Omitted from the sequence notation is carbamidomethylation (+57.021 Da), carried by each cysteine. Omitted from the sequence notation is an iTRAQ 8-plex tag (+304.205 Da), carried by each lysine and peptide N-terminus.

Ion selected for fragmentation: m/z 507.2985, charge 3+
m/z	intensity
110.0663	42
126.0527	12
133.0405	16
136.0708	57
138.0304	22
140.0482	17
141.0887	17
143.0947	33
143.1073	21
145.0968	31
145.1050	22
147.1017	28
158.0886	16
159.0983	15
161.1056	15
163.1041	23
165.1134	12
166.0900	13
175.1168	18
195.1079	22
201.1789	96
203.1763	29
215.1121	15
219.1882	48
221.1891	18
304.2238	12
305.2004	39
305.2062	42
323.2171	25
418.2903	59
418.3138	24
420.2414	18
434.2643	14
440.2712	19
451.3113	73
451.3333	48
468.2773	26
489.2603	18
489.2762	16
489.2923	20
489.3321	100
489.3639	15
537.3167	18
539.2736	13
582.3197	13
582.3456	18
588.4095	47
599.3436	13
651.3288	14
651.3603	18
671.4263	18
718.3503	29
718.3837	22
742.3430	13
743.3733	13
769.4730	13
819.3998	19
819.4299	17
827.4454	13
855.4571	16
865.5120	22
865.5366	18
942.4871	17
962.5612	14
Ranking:
1. IAVITGGDSGIGR (99%)
Modified residues: only the fixed ones; Chemical formula: C58[13C]7H114N19[15N]O21; Theoretical neutral mass: 1518.8673 Da; Mass error: +4.2 ppm; Share of listed intensity explained: 19%; Bond coverage: 7 of 12; Protein match: Glucose and ribitol dehydrogenase (Ahy_A06g027410, A0A445CNJ4); Protein positions: 37-49; Species: Arachis hypogaea
What each peak is: 489.3321 [b2] | 418.2903 [b1] | 588.4095 [b3] | 718.3503 [y8] | 819.3998 [y9] | 175.1168 [y1] | 489.2762 [y5] | 215.1121 [y2-NH3]

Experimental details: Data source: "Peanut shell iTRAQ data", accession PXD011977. Material from Arachis hypogaea was analysed. Experimental condition: run type: fraction series; material: shell; extract: high-pH reversed-phase peptide fraction; itraq channels: mixed treatment conditions. Enzyme used for proteolysis: trypsin. Mass spectrometer: TripleTOF 5600.